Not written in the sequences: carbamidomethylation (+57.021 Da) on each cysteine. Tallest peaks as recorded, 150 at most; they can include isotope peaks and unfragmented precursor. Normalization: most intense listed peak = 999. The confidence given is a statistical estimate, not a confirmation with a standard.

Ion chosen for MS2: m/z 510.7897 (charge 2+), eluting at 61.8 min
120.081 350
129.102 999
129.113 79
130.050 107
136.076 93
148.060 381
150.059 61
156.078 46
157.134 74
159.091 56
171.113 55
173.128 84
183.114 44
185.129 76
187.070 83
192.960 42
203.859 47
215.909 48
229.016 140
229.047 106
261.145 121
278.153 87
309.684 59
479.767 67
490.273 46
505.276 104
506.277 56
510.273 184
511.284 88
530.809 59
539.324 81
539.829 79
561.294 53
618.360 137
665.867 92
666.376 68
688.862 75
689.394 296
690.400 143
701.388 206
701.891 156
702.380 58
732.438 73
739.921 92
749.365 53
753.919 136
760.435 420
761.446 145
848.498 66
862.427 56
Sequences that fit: {"KAYAALAALE": "99%"}
Mods: none | Molecular formula: C47H77N11O14 | Monoisotopic mass: 1019.5651 Da | Matched intensity: 32% | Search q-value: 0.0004 | Protein's organism: Homo sapiens | Neutral mass: 1019.565 Da | Stretches of unproven order: K1-A5
Fragment ions:
y1-H2O+	130.050
Imm-Y	136.076
y1+	148.060
b2-NH3+	183.114
y2+	261.145
b6++	309.684
b5+	505.276
b5+ isotope	506.277
b6+	618.360
b7+	689.394
b7+ isotope	690.400
a8+	732.438
b8+	760.435

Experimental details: Sample organism: Homo sapiens. The protease used was Lys-N. Instrument: Orbitrap Eclipse; fragmentation: HCD.